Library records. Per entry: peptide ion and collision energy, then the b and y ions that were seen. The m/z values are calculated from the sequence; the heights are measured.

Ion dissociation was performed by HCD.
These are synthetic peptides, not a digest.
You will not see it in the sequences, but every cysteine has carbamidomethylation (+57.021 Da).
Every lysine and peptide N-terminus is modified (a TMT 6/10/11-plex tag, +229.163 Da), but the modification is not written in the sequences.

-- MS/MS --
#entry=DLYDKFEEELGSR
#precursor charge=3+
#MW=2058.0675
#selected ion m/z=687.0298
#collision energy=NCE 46
966.453 [13%] y_8;
857.946 [2%] y_12(2+);
819.384 [10%] y_7;
814.416 [5%] b_9(2+);
801.404 [7%] y_11(2+);
749.895 [13%] b_8(2+);
736.371 [62%] b_4;
719.872 [1%] y_10(2+);
690.342 [22%] y_6;
685.374 [19%] b_7(2+);
662.359 [11%] y_9(2+);
621.345 [23%] b_3;
620.853 [11%] b_6(2+);
561.299 [24%] y_5;
547.318 [26%] b_5(2+);
458.281 [35%] b_2;
432.257 [44%] y_4;
345.197 [100%] b_1;
319.172 [15%] y_3;
262.151 [7%] y_2;
175.119 [53%] y_1

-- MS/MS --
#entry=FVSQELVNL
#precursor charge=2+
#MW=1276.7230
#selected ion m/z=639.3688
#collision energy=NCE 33
1146.636 [2%] b_8;
1032.593 [17%] b_7;
933.524 [60%] b_6;
820.440 [100%] b_5;
691.398 [21%] b_4;
563.339 [10%] b_3;
476.307 [14%] b_2;
377.239 [5%] b_1;
345.213 [1%] y_3;
246.145 [17%] y_2;
132.102 [3%] y_1

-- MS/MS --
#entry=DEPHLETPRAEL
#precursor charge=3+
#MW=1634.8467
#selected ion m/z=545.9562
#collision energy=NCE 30
1065.569 [2%] y_9;
928.510 [39%] y_8;
815.426 [45%] y_7;
708.351 [16%] b_4;
686.383 [23%] y_6;
646.336 [2%] y_11(2+);
585.336 [17%] y_5;
581.814 [74%] y_10(2+);
571.292 [31%] b_3;
533.288 [24%] y_9(2+);
526.267 [8%] b_7(2+);
475.743 [23%] b_6(2+);
474.240 [93%] b_2;
411.221 [20%] b_5(2+);
354.679 [100%] b_4(2+);
345.197 [19%] b_1;
332.182 [1%] y_3;
132.102 [4%] y_1

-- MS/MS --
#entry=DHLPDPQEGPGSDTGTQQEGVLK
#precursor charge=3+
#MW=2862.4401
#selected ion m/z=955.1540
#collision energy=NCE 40
1289.726 [1%] y_10;
1218.595 [2%] b_9;
1188.679 [2%] y_9;
1161.574 [2%] b_8;
1131.657 [1%] y_8;
1032.531 [3%] b_7;
1030.609 [2%] y_7;
902.551 [5%] y_6;
807.420 [42%] b_5;
774.492 [13%] y_5;
692.393 [3%] b_4;
645.450 [29%] y_4;
609.801 [2%] b_9(2+);
595.340 [69%] b_3;
588.428 [7%] y_3;
516.769 [3%] b_7(2+);
489.360 [43%] y_2;
482.256 [100%] b_2;
452.740 [2%] b_6(2+);
404.214 [17%] b_5(2+);
376.276 [48%] y_1;
345.197 [46%] b_1;
298.174 [3%] b_3(2+);
241.632 [2%] b_2(2+)

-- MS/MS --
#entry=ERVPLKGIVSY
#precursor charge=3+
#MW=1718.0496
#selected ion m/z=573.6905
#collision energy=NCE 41
1204.750 [4%] y_9;
1105.682 [19%] y_8;
1008.629 [8%] y_7;
895.545 [11%] y_6;
824.519 [23%] b_5;
725.979 [17%] b_9(2+);
680.929 [11%] y_10(2+);
676.445 [62%] b_8(2+);
619.903 [100%] b_7(2+);
614.382 [11%] b_3;
591.392 [17%] b_6(2+);
515.314 [19%] b_2;
412.763 [4%] b_5(2+);
359.213 [17%] b_1;
269.113 [62%] y_2;
258.161 [58%] b_2(2+);
182.081 [77%] y_1

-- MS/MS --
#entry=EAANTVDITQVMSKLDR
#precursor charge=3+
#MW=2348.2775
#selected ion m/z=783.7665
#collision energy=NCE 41
1534.846 [8%] y_11;
1306.735 [16%] y_9;
1205.687 [13%] y_8;
1077.629 [13%] y_7;
1043.557 [6%] b_8;
978.560 [15%] y_6;
930.473 [92%] b_7;
847.520 [8%] y_5;
815.446 [13%] b_6;
760.488 [7%] y_4;
716.378 [64%] b_5;
615.330 [100%] b_4;
501.287 [76%] b_3;
430.250 [71%] b_2;
403.230 [8%] y_3;
359.213 [78%] b_1;
290.146 [6%] y_2;
175.119 [100%] y_1

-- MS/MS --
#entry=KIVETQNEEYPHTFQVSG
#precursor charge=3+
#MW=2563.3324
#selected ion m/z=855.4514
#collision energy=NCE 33
1692.921 [2%] b_10;
1529.858 [1%] b_9;
1157.729 [2%] b_6;
1088.078 [1%] b_14(2+);
1035.489 [1%] y_9;
1029.671 [2%] b_5;
1014.544 [2%] b_13(2+);
964.020 [6%] b_12(2+);
928.623 [4%] b_4;
895.490 [2%] b_11(2+);
872.426 [8%] y_8;
846.964 [65%] b_10(2+);
799.581 [3%] b_3;
775.373 [3%] y_7;
765.432 [100%] b_9(2+);
700.911 [33%] b_8(2+);
636.390 [17%] b_7(2+);
587.428 [4%] b_1;
579.368 [16%] b_6(2+);
515.339 [11%] b_5(2+);
464.815 [17%] b_4(2+);
400.294 [10%] b_3(2+);
390.198 [1%] y_4;
350.760 [7%] b_2(2+);
294.218 [4%] b_1(2+);
262.140 [1%] y_3;
163.071 [4%] y_2

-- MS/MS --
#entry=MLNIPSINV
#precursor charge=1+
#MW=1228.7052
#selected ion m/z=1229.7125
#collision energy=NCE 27
1112.634 [17%] b_8;
998.591 [17%] b_7;
885.507 [6%] b_6;
798.474 [1%] b_5;
701.422 [100%] b_4;
642.382 [3%] y_6;
588.338 [38%] b_3;
529.298 [12%] y_5;
474.295 [8%] b_2;
361.211 [4%] b_1

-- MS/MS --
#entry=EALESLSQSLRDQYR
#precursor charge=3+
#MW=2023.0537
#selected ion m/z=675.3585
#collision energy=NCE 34
959.525 [6%] b_7;
925.478 [22%] b_14(2+);
872.493 [11%] b_6;
843.947 [17%] b_13(2+);
833.431 [28%] y_14(2+);
797.913 [6%] y_13(2+);
779.917 [72%] b_12(2+);
759.409 [39%] b_5;
722.404 [11%] b_11(2+);
676.849 [33%] y_11(2+);
672.377 [39%] b_4;
581.268 [17%] y_4;
543.334 [22%] b_3;
466.241 [100%] y_3;
430.250 [17%] b_2;
359.213 [22%] b_1;
338.182 [6%] y_2;
175.119 [56%] y_1

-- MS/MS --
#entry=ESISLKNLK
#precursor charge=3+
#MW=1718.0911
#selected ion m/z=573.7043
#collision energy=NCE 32
680.950 [100%] y_8(2+);
672.419 [46%] b_8(2+);
646.361 [14%] b_4;
637.434 [32%] y_7(2+);
615.877 [38%] b_7(2+);
603.403 [42%] y_3;
580.892 [70%] y_6(2+);
558.855 [58%] b_6(2+);
537.376 [27%] y_5(2+);
489.360 [22%] y_2;
480.834 [27%] y_4(2+);
446.245 [18%] b_2;
376.276 [60%] y_1;
359.213 [61%] b_1